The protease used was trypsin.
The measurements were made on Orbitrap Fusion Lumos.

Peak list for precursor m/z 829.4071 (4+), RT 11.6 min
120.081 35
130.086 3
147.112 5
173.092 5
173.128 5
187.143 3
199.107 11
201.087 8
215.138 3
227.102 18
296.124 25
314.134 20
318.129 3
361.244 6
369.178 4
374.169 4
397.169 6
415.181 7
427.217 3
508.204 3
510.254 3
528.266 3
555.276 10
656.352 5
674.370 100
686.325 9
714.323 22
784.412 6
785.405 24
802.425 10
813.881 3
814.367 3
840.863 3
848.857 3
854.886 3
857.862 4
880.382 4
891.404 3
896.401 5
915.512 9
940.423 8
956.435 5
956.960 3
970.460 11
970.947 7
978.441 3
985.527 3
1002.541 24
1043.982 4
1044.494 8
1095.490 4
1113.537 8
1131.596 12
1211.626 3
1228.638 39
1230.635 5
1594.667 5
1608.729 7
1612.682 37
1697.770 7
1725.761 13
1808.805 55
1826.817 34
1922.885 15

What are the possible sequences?
1. AEFTQHPEKENEGDITIFPESLQPSETLK (prob. 0.99)

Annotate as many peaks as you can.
[(120.081, "imm F"), (130.086, "y1-17"), (147.112, "y1"), (173.092, "a2"), (187.143, "int IT-28"), (199.107, "int PE-28"), (201.087, "b2"), (215.138, "int IT"), (227.102, "int PE"), (296.124, "int PES-18"), (314.134, "int PES"), (318.129, "int SET"), (361.244, "y3"), (374.169, "int FPE"), (415.181, "int EGDI"), (427.217, "int PESL"), (528.266, "int PSETL"), (555.276, "int PESLQ"), (656.352, "y6-18"), (674.370, "y6"), (686.325, "a6"), (714.323, "b6"), (784.412, "y7-18"), (785.405, "y7-17"), (802.425, "y7"), (854.886, "b15-17^2"), (915.512, "y8"), (940.423, "b8"), (970.460, "b17^2"), (985.527, "y9-17"), (1002.541, "y9"), (1043.982, "b18^2"), (1131.596, "y10"), (1211.626, "y11-17"), (1228.638, "y11"), (1594.667, "b14-18"), (1612.682, "b14"), (1697.770, "a15"), (1725.761, "b15"), (1808.805, "b16-18"), (1826.817, "b16"), (1922.885, "b17-17")]

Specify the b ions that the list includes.
b2, b6, b8, b14, b15, b16, b17 and b18.

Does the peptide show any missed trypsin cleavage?
The missed-cleavage count is 1, with no cut after K9.

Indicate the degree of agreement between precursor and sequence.
Against the calculated m/z of 829.4070, the error is +0.1 ppm.